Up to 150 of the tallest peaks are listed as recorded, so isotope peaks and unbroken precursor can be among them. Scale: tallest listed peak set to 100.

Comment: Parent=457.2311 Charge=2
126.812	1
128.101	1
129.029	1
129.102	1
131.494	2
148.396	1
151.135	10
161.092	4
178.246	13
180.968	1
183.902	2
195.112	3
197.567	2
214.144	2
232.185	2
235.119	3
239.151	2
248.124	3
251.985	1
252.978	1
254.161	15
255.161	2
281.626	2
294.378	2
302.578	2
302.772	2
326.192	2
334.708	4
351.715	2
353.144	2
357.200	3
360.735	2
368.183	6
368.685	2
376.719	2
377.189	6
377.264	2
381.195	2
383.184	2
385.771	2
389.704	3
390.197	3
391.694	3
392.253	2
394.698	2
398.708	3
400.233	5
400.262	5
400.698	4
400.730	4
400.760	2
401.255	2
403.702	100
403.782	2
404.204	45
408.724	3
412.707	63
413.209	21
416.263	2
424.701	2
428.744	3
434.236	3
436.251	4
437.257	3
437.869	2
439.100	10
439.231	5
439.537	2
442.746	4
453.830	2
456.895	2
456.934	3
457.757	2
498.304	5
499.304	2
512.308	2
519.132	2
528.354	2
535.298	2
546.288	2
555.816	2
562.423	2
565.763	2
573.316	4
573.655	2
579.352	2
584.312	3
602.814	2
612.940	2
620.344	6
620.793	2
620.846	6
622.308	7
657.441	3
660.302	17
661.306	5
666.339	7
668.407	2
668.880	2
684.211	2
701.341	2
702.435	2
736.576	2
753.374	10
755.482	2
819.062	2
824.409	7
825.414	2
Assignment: RPPPSMSAA
Probability: 99%
Mods: none; Chemical formula: C38H64N12O12S; Calculated monoisotopic mass: 912.4487 Da; Precursor error: -1.2 ppm; Matched intensity: 57%; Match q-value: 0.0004; Protein's organism: Homo sapiens
Fragment ions: 161.09 y2+, 248.12 y3+, 660.30 y7+, 254.16 b2+, 535.30 b5+, 666.34 b6+, 753.37 b7+, 377.19 b7++, 824.41 b8+, 412.71 b8++, 368.18 b7-H2O++, 403.70 b8-H2O++, 195.11 internal-PP, 368.69 b7-H2O++ M+1, 404.20 b8-H2O++ M+1, 413.21 b8++ M+1, 661.31 y7+ M+1, 825.41 b8+ M+1

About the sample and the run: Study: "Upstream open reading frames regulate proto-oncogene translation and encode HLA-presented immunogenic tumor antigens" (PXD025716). Species sampled: Homo sapiens. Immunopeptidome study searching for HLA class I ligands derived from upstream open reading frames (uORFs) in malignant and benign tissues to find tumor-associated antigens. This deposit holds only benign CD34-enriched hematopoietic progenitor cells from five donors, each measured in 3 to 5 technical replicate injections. Sample details: material: CD34-enriched hematopoietic progenitor cells from mobilized blood; clinical group: benign (no hematological malignancy); extract: HLA class I peptides (W6/32 immunoaffinity); method: nano-LC-MS/MS, Orbitrap Fusion Lumos, CID, positive. Protease: none. Precursors were fragmented using CID.